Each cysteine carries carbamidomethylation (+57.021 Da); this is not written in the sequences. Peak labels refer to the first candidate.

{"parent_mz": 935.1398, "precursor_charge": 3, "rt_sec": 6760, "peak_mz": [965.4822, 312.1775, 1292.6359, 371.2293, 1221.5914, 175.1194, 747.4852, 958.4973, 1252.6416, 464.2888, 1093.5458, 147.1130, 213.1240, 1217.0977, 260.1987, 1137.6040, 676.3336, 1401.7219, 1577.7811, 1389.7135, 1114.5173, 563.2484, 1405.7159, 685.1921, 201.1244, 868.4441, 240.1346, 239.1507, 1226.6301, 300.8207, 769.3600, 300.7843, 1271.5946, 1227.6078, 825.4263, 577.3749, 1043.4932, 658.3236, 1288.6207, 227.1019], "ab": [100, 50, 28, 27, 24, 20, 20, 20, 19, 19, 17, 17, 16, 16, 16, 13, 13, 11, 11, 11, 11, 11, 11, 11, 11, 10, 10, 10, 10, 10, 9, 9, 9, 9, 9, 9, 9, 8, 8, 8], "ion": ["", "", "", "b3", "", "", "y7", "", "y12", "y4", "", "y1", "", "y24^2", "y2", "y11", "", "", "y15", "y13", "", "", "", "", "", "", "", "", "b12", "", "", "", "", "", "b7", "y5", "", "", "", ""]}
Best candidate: KIEPELDGSSAVTSHDSSTN(+0.98)GLIGFIK
P(correct): 0.85
Modified residues: deamidation on N20; Molecular formula: C121H195N31O45; Theoretical neutral mass: 2802.3923 Da; Explained intensity: 30%; Bonds covered: 11 of 26; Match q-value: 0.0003; Protein's organism: Rattus norvegicus; Residues the ladder does not order: K1-E3, P4-D7, G8-V12, T13-S14, S17-N20, G21-L22, G24-F25

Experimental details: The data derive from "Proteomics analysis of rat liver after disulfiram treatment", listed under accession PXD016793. Sampled organism(s): Rattus norvegicus. Experimental condition: strain: Sprague-Dawley; material: liver; treatment: none (standard diet alone); dose: 0 mg/kg body weight; medium: standard diet; time: 12 weeks. Digestion enzyme: trypsin. Instrument: Q Exactive; fragmentation: HCD.